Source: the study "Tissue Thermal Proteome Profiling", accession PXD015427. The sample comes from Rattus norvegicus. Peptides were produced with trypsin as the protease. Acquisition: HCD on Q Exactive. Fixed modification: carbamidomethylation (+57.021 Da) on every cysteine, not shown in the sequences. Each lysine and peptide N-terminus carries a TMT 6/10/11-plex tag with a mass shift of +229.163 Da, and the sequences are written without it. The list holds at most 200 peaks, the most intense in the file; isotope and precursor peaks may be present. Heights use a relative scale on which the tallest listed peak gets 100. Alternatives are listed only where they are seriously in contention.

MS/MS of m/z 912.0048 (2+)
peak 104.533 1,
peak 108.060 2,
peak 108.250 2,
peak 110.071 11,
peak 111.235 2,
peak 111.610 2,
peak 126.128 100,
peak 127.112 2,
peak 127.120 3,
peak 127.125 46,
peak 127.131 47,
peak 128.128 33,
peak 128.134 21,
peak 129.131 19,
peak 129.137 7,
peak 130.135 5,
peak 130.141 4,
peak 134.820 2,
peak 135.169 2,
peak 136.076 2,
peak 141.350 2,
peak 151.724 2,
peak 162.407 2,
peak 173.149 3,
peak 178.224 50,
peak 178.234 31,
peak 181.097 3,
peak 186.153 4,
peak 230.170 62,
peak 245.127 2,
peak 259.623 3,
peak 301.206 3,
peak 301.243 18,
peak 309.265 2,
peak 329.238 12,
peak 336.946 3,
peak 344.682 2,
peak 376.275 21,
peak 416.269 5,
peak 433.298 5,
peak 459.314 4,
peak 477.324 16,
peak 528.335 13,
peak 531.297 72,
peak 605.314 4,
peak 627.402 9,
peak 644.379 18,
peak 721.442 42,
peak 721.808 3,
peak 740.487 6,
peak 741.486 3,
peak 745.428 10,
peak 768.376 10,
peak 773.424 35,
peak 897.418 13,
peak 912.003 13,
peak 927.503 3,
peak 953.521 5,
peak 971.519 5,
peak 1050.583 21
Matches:
1. VSDIEPTMPFTK (confidence 99%)
Chemical formula: C77[13C]8H137N15[15N]2O24S
Error: -0.1 ppm
Intensity explained: 75%
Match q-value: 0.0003
Protein match: Presequence protease, mitochondrial (Pitrm1, A0A0G2K6D5)
Location: 561-572
Species: Rattus norvegicus
Peak annotations:
mz,ion
126.128,reporter ion
531.297,b3
230.170,whole tag
127.131,reporter ion
127.125,reporter ion
721.442,y4
773.424,b5
128.128,reporter ion
128.134,reporter ion
376.275,y1
1050.583,y7
129.131,reporter ion
644.379,b4
301.243,a1
477.324,y2
912.003,precursor++
329.238,b1
745.428,a5
129.137,reporter ion
971.519,b7
416.269,b2
130.135,reporter ion
459.314,y2-H2O
130.141,reporter ion
127.120,reporter ion
245.127,int. PF